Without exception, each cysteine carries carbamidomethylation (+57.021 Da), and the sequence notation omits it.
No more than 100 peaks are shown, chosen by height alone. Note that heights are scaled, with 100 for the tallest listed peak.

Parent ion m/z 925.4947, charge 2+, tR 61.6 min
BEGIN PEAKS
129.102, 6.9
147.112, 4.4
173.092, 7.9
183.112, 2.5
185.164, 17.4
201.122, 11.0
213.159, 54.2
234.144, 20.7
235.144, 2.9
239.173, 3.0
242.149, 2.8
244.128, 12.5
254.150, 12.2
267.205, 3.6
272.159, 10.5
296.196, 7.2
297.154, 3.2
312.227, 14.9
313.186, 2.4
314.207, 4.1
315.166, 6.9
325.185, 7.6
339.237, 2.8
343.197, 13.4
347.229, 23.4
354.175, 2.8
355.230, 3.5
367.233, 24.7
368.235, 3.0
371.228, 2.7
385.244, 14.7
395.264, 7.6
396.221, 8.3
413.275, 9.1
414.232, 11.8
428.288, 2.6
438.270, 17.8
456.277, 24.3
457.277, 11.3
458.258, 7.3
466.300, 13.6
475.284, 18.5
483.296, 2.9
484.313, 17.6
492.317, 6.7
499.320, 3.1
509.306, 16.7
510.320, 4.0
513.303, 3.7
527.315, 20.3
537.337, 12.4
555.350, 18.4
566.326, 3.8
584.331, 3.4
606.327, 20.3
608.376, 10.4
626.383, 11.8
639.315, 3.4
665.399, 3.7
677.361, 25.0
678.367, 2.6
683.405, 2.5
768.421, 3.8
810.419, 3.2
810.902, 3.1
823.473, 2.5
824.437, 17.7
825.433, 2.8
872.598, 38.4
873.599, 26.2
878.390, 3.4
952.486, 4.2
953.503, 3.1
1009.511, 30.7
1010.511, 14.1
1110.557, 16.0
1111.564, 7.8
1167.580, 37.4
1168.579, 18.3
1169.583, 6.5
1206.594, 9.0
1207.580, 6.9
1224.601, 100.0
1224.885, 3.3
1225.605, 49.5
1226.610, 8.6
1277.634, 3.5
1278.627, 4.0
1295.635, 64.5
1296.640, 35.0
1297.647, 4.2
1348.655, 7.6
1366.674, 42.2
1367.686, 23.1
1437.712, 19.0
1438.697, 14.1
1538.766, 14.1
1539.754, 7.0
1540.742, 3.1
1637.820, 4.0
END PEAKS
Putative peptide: VLVTAAAGGTGQFAMQLSK (high)
Chemical formula: C81H136N22O25S
Theoretical neutral mass: 1848.9768 Da
Bonds covered: 17 of 18
Source protein: Prostaglandin reductase 3 (PTGR3, Q8N4Q0)
Location: 176-194
Taxon: Homo sapiens
Neutral mass: 1848.975 Da
Fragment assignments:
129.102: y1-H2O
147.112: y1
173.092: int(TA)
183.112: int(VT-H2O)
185.164: a2
201.122: int(VT)
213.159: b2
234.144: y2
242.149: int(QL)
244.128: int(TAA)
254.150: int(VTA-H2O)
272.159: int(VTA)
296.196: int(LVT-H2O)
312.227: b3
314.207: int(LVT)
315.166: int(TAAA)
343.197: int(VTAA)
347.229: y3
385.244: int(LVTA)
395.264: b4-H2O
413.275: b4
457.277: y4-H2O
458.258: y4-NH3
466.300: b5-H2O
475.284: y4
484.313: b5
537.337: b6-H2O
555.350: b6
606.327: y5
608.376: b7-H2O
626.383: b7
639.315: y13-H2O++
665.399: b8-H2O
677.361: y6
678.367: y6 M+1
683.405: b8
810.419: y17-H2O++
810.902: y17-NH3++
823.473: b10-H2O
824.437: y7
952.486: y8
1009.511: y9
1010.511: y9 M+1
1110.557: y10
1111.564: y10 M+1
1167.580: y11
1168.579: y11 M+1
1169.583: y11 M+2
1206.594: y12-H2O
1207.580: y12-NH3
1224.601: y12
1225.605: y12 M+1
1226.610: y12 M+2
1277.634: y13-H2O
1278.627: y13-H2O M+1
1295.635: y13
1296.640: y13 M+1
1297.647: y13 M+2
1348.655: y14-H2O
1366.674: y14
1367.686: y14 M+1
1437.712: y15
1538.766: y16
1637.820: y17

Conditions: Source species: Homo sapiens. Peptides were produced with trypsin as the protease. Fragmentation technique: HCD.